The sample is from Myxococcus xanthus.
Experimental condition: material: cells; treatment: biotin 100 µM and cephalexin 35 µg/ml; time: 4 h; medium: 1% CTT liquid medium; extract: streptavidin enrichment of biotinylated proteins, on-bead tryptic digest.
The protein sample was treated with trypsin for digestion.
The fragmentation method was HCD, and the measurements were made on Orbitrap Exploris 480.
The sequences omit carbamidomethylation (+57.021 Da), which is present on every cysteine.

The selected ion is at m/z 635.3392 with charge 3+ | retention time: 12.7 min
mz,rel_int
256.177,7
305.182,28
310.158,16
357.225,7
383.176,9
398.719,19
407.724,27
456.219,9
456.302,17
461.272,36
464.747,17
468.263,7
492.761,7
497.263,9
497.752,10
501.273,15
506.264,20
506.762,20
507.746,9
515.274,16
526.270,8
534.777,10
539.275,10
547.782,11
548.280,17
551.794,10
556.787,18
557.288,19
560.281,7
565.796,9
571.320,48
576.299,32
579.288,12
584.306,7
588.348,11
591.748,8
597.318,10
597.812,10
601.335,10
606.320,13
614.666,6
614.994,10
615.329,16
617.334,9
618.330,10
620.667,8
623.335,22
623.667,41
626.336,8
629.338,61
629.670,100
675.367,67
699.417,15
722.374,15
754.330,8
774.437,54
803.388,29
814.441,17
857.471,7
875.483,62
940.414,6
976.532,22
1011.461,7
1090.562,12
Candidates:
* RVTVDKDNTTVVDGVGTK (99%)
Modifications: none
Formula: C79H138N24O30
Monoisotopic mass: 1903.0011 Da
Share of listed intensity explained: 65%
Cleavages seen: 12 of 17
Neutral mass: 1902.996 Da
Residues the ladder does not order: R1-V2, V4-D5, G14-V15, G16-K18
Interpreted peaks:
305.182  y3+
461.272  y5+
576.299  y6+
675.367  y7+
774.437  y8+
875.483  y9+
976.532  y10+
256.177  b2+
357.225  b3+
571.320  b5+
699.417  b6+
814.441  b7+
407.724  b7++
464.747  b8++
515.274  b9++
565.796  b10++
615.329  b11++
722.374  b13++
857.471  y9-H2O+
398.719  b7-H2O++
506.264  b9-H2O++
506.762  b9-NH3++
556.787  b10-H2O++
606.320  b11-H2O++
629.338  precursor-H2O+++
629.670  precursor-NH3+++
557.288  b10-H2O++ 13C